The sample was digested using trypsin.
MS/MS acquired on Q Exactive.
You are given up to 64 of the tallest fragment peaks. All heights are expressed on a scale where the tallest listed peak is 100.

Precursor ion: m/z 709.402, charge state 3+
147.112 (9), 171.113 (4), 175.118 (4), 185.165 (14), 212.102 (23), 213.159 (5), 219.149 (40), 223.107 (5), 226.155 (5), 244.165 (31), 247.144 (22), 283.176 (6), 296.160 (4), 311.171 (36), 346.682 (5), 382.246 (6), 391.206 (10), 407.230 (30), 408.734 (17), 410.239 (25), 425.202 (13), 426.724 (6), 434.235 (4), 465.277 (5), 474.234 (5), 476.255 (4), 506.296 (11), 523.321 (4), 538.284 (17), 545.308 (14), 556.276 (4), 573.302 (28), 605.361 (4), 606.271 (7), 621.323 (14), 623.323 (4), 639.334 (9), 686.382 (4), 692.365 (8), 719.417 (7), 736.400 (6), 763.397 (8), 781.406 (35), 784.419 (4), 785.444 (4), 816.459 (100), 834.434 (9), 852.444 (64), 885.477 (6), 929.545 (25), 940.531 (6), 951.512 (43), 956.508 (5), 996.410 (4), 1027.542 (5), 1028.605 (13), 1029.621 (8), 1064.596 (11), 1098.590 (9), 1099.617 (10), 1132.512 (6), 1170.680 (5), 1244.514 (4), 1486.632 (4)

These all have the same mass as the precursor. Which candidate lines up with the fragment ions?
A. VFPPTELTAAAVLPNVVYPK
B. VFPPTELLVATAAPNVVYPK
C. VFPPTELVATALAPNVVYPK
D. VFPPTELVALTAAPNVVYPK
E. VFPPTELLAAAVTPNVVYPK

A (VFPPTELTAAAVLPNVVYPK). Matched fragment ions of the b and y series: 19 for A, 11 for B, 11 for C, 11 for D and 11 for E.

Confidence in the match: 99%
Marked peaks:
- y1, 147.112
- AV internal, 171.113
- VL-CO internal, 185.165
- PN internal, 212.102
- VL internal, 213.159
- a2, 219.149
- y2-H2O, 226.155
- y2, 244.165
- b2, 247.144
- PPT internal, 296.160
- PNV internal, 311.171
- y3, 407.230
- y7^2, 408.734
- PNVV internal, 410.239
- PPTE internal, 425.202
- y8^2, 465.277
- y4, 506.296
- PPTEL internal, 538.284
- PNVVY internal, 573.302
- y5, 605.361
- PPTELT internal, 639.334
- y6, 719.417
- b7, 784.419
- y7, 816.459
- b8, 885.477
- y8, 929.545
- y18^2, 940.531
- b9, 956.508
- b10, 1027.542
- y9, 1028.605
- b11, 1098.590
- y11, 1170.680